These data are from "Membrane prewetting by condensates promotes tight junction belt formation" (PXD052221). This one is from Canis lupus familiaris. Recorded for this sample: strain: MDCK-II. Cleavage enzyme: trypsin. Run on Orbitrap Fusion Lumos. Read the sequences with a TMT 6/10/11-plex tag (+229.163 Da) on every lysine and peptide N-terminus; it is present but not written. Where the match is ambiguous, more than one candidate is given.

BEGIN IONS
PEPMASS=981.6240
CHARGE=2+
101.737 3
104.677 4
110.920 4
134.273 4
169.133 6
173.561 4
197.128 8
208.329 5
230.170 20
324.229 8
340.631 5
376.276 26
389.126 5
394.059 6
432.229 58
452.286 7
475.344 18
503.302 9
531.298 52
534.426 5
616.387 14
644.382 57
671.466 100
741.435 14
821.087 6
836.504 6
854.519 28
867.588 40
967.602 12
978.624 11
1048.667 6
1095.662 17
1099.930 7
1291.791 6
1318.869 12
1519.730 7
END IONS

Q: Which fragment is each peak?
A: 376.28: y_1, 475.34: y_2, 671.47: y_4, 867.59: y_6, 1318.87: y_10, 432.23: b_2, 531.30: b_3, 644.38: b_4, 741.44: b_5, 854.52: b_6, 967.60: b_7, 1095.66: b_8, 1291.79: b_10, 978.62: y_7-NH3, 836.50: b_6-H2O, 503.30: a_3, 616.39: a_4, 169.13: internal-PV-CO, 197.13: internal-PV, 324.23: internal-LPI, 452.29: internal-PIIQ, 230.17: cleaved tag

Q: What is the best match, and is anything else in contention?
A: SDVLPIIQPVPVVK
Conf.: very strong
Other candidates: -

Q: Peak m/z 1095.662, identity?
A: The ion at m/z 1095.662 is b_8, corresponding to the first 8 residues (SDVLPIIQ), charge 1+.

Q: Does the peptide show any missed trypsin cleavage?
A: The peptide contains none.

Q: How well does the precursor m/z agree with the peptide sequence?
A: Expected m/z 981.6238; deviation +0.2 ppm.